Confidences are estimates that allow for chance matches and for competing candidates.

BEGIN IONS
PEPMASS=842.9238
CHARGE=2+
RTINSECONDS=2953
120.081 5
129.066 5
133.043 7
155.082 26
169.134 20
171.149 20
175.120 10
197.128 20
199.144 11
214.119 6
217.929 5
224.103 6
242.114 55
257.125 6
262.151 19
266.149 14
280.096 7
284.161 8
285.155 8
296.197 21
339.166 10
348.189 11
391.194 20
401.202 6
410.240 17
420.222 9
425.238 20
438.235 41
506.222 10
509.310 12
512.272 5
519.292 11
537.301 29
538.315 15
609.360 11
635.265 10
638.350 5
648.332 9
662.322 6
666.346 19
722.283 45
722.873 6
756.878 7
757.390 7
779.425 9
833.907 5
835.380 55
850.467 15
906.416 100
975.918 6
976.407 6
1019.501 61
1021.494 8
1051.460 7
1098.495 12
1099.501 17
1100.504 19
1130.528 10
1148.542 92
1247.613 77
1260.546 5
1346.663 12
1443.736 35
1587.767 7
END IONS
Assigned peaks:
mz,ion
175.120,y(1)
262.151,y(2)
391.194,y(3)
506.222,y(4)
635.265,y(5)
835.380,y(7)
906.416,y(8)
1019.501,y(9)
1148.542,y(10)
1247.613,y(11)
1443.736,y(13)
155.082,b(2)
242.114,b(3)
339.166,b(4)
438.235,b(5)
537.301,b(6)
666.346,b(7)
779.425,b(8)
850.467,b(9)
1130.528,y(10)-18
756.878,y(14)-18^2+
224.103,b(3)-18
420.222,b(5)-18
519.292,b(6)-18
648.332,b(7)-18
214.119,a(3)
410.240,a(5)
509.310,a(6)
638.350,a(7)
169.134,internal PV-28
171.149,internal VV-28
197.128,internal PV
199.144,internal VV
266.149,internal SPV-18
284.161,internal SPV
296.197,internal PVV
401.202,internal AISE
425.238,internal PVVE
609.360,internal PVVEIA
First choice: PGSPVVEIAISEDESR - 99%
Modified residues: none | Theoretical neutral mass: 1683.8315 Da | Intensity explained: 79% | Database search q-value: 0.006 | Organism: Craspedostauros australis | Stretches of unproven order: P1-G2, I10-S11

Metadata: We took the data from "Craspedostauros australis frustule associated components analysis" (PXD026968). The biological source of the sample is Craspedostauros australis. Sample details: material: frustule (cell wall) extract. Proteolysis was carried out with trypsin. Data acquired on Q Exactive HF.